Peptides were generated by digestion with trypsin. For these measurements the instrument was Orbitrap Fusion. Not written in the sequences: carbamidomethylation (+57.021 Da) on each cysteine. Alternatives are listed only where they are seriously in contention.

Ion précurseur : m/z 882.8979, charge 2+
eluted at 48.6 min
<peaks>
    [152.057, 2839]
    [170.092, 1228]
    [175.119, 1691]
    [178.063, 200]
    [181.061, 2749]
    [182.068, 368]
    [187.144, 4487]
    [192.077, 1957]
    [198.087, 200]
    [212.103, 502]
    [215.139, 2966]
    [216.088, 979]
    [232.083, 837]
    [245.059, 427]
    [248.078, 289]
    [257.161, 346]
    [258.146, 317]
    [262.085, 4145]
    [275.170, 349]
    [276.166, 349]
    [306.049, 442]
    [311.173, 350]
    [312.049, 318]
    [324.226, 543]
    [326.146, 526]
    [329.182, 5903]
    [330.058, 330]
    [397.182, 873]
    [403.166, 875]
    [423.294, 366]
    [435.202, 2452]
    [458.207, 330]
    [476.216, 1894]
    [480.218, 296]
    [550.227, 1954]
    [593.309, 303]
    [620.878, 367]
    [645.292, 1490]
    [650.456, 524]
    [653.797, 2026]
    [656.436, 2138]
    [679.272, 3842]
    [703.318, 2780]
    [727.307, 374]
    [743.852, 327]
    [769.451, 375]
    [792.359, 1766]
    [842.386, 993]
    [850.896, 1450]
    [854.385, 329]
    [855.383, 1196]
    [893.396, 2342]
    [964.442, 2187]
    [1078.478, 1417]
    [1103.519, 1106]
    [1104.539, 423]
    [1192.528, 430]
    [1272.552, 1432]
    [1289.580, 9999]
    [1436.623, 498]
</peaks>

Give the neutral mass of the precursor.
1763.781 Da, where the mass equals 2 times (m/z − 1.00728).

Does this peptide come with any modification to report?
Yes. Modification(s): oxidation on M4.

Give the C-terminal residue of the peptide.
Lysine (K)

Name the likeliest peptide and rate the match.
TINM[Oxidation]PNNATIEDCQK (0.99)

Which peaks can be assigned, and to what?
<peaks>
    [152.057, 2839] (?)
    [170.092, 1228] (?)
    [175.119, 1691] (?)
    [178.063, 200] (?)
    [181.061, 2749] (?)
    [182.068, 368] (?)
    [187.144, 4487] (a2+)
    [192.077, 1957] (?)
    [198.087, 200] (?)
    [212.103, 502] (int. PN)
    [215.139, 2966] (b2+)
    [216.088, 979] (?)
    [232.083, 837] (?)
    [245.059, 427] (?)
    [248.078, 289] (?)
    [257.161, 346] (y2-H2O+)
    [258.146, 317] (y2-NH3+)
    [262.085, 4145] (int. NM[Oxidation])
    [275.170, 349] (y2+)
    [276.166, 349] (?)
    [306.049, 442] (?)
    [311.173, 350] (b3-H2O+)
    [312.049, 318] (?)
    [324.226, 543] (?)
    [326.146, 526] (int. PNN)
    [329.182, 5903] (b3+)
    [330.058, 330] (?)
    [397.182, 873] (int. PNNA)
    [403.166, 875] (?)
    [423.294, 366] (?)
    [435.202, 2452] (y3+)
    [458.207, 330] (b4-H2O+)
    [476.216, 1894] (b4+)
    [480.218, 296] (?)
    [550.227, 1954] (y4+)
    [593.309, 303] (?)
    [620.878, 367] (?)
    [645.292, 1490] (y11++)
    [650.456, 524] (?)
    [653.797, 2026] (?)
    [656.436, 2138] (?)
    [679.272, 3842] (y5+)
    [703.318, 2780] (?)
    [727.307, 374] (?)
    [743.852, 327] (?)
    [769.451, 375] (?)
    [792.359, 1766] (y6+)
    [842.386, 993] (?)
    [850.896, 1450] (p-CH4SO++)
    [854.385, 329] (b8-H2O+)
    [855.383, 1196] (?)
    [893.396, 2342] (y7+)
    [964.442, 2187] (y8+)
    [1078.478, 1417] (y9+)
    [1103.519, 1106] (?)
    [1104.539, 423] (?)
    [1192.528, 430] (y10+)
    [1272.552, 1432] (y11-NH3+)
    [1289.580, 9999] (y11+)
    [1436.623, 498] (y12+)
</peaks>

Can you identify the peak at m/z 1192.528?
m/z 1192.528: y10+, the last 10 residues (NNATIEDCQK), charge 1+.

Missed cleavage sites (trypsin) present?
No, none.